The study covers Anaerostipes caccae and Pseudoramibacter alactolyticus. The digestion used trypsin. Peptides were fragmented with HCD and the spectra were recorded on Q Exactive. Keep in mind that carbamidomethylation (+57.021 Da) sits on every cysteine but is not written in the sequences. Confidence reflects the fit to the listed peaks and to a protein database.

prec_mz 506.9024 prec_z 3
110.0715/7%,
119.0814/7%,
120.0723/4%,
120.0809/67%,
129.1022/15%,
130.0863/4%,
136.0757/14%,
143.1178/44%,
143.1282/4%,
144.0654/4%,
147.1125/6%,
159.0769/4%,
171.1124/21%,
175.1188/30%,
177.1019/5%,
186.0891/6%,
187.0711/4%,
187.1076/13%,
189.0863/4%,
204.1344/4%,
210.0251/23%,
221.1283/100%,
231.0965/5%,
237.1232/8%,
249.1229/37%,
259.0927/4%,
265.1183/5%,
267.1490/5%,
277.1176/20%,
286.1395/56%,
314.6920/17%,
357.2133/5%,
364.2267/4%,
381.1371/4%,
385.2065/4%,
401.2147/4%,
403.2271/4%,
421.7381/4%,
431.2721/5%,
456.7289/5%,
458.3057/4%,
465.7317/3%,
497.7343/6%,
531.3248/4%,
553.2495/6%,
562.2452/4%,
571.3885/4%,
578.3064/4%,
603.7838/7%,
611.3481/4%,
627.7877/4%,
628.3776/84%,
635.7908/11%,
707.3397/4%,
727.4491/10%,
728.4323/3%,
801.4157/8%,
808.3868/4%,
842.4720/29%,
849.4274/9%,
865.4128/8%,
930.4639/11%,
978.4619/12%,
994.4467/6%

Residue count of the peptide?
The peptide has 12 residues.

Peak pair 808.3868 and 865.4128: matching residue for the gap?
Peak-to-peak difference 57.0260; matches glycine (G), residue mass 57.0215.

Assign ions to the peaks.
175.1188: y(1) +R
431.2721: y(3) +QK
578.3064: y(4) +M(ox)
707.3397: y(5) +E
808.3868: y(6) +T
865.4128: y(7) +G
994.4467: y(8) +E
497.7343: y(8)++
562.2452: y(9)++ +E
635.7908: y(10)++ +F
249.1229: b(2) +TF
801.4157: y(7)-CH4SO
930.4639: y(8)-CH4SO
465.7317: y(8)-CH4SO++
553.2495: y(9)-H2O++
221.1283: a(2)
120.0809: immonium F

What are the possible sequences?
TFFEEGTEM(ox)QKR (secure)

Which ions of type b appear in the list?
b2.

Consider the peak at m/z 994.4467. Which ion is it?
The peak at m/z 994.4467 is assigned to y(8), which represents the last 8 residues (EGTEMQKR), charge 1+.